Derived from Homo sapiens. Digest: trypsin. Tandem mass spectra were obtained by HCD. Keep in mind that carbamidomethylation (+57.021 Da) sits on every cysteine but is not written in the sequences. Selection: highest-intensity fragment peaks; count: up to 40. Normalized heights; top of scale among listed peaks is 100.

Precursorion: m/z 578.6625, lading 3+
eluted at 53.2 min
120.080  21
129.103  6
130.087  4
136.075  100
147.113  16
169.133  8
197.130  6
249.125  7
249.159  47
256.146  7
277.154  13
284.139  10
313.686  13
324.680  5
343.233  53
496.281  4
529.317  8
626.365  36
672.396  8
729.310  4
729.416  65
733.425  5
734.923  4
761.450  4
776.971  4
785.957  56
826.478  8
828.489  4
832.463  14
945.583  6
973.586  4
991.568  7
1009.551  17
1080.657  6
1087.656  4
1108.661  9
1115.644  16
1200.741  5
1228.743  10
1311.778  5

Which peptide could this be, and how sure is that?
YLNTRLFTVPWPVK - near certain, 99%

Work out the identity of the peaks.
imm F 120.080, y1-H2O 129.103, y1-NH3 130.087, imm Y 136.075, y1 147.113, int VP-CO 169.133, int VP 197.130, int FT 249.125, a2 249.159, int PW-CO 256.146, b2 277.154, int PW 284.139, y5 2+ 313.686, b5 2+ 324.680, y3 343.233, y4 529.317, y5 626.365, y11 2+ 672.396, y12 2+ 729.416, y13 2+ 785.957, y7 826.478, b8 1009.551